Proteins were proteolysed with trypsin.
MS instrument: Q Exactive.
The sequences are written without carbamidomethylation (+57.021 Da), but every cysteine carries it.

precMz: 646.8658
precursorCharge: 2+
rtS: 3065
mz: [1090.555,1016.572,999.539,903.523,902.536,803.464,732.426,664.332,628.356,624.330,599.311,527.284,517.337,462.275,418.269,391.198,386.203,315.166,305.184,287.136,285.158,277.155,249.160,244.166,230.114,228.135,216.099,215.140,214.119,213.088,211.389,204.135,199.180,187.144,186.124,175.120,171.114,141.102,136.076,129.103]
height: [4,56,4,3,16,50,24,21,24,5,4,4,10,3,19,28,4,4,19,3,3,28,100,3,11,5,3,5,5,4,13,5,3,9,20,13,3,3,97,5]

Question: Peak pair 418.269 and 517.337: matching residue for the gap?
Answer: Observed 99.068, residue mass 99.068, matched to valine (V).

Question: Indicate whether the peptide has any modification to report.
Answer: No.

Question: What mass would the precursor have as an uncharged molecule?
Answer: The calculation (m/z − 1.00728) × 2 returns 1291.717 Da.

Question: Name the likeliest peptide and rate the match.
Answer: YINVASQVLTGK
P(correct): 99%
Other contenders: none close

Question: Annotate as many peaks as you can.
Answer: y1-H2O = 129.103 | Imm-Y = 136.076 | int. VA = 171.114 | y2-H2O = 186.124 | int. LT-CO = 187.144 | y2 = 204.135 | int. NV = 214.119 | int. LT = 215.140 | int. SQ = 216.099 | int. IN = 228.135 | a2 = 249.160 | b2 = 277.155 | int. NVA = 285.158 | int. ASQ = 287.136 | y3 = 305.184 | int. SQV = 315.166 | int. VASQ = 386.203 | b3 = 391.198 | y4 = 418.269 | y5 = 517.337 | y7 = 732.426 | y8 = 803.464 | y9 = 902.536 | y10-NH3 = 999.539 | y10 = 1016.572

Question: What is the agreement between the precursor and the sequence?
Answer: We calculate m/z 646.8641, so the error is +2.7 ppm.

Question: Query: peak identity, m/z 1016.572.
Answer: The peak at m/z 1016.572 belongs to y10, i.e. the last 10 residues (NVASQVLTGK), charge 1+.

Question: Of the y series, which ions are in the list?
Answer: y2, y3, y4, y5, y7, y8, y9 and y10.

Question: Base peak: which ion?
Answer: The ion a2 gives the peak at m/z 249.160; it corresponds to the first 2 residues (YI), charge 1+, minus CO.